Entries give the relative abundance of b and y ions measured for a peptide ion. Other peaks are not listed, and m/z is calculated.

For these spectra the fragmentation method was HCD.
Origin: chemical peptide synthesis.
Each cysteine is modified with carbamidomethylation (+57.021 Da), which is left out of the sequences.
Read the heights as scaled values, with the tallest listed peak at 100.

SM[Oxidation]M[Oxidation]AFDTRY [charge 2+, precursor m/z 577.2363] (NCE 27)
182.081: 8 (y1)
235.075: 83 (b2)
338.182: 19 (y2)
382.110: 36 (b3)
439.230: 100 (y3)
453.147: 26 (b4)
460.203: 17 (y7++)
486.699: 15 (b8++)
533.720: 30 (y8++)
554.257: 46 (y4)
600.216: 6 (b5)
701.325: 63 (y5)
715.243: 8 (b6)
772.362: 69 (y6)
919.398: 93 (y7)

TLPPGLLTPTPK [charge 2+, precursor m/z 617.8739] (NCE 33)
147.113: 1 (y1)
215.139: 7 (b2)
244.166: 15 (y2)
442.266: 3 (y4)
462.282: 19 (y9++)
510.808: 100 (y10++)
543.314: 3 (y5)
579.350: 4 (b6)
656.398: 2 (y6)
826.503: 4 (y8)
923.556: 13 (y9)
1020.609: 11 (y10)

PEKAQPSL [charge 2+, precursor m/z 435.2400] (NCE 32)
132.102: 28 (y1)
219.134: 40 (y2)
227.103: 44 (b2)
316.187: 100 (y3)
326.177: 20 (b6++)
355.198: 34 (b3)
369.693: 37 (b7++)
426.235: 56 (b4)
554.293: 67 (b5)
643.377: 29 (y6)
738.378: 12 (b7)
772.420: 35 (y7)

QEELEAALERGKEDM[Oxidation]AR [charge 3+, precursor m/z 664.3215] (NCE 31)
175.119: 4 (y1)
258.108: 12 (b2)
387.151: 8 (b3)
393.191: 10 (y3)
489.743: 9 (y8++)
500.235: 2 (b4)
508.218: 4 (y4)
554.264: 8 (y9++)
610.806: 23 (y10++)
646.325: 44 (y11++)
681.843: 100 (y12++)
746.365: 100 (y13++)
802.907: 42 (y14++)
822.377: 3 (y7)
867.428: 55 (y15++)
931.949: 12 (y16++)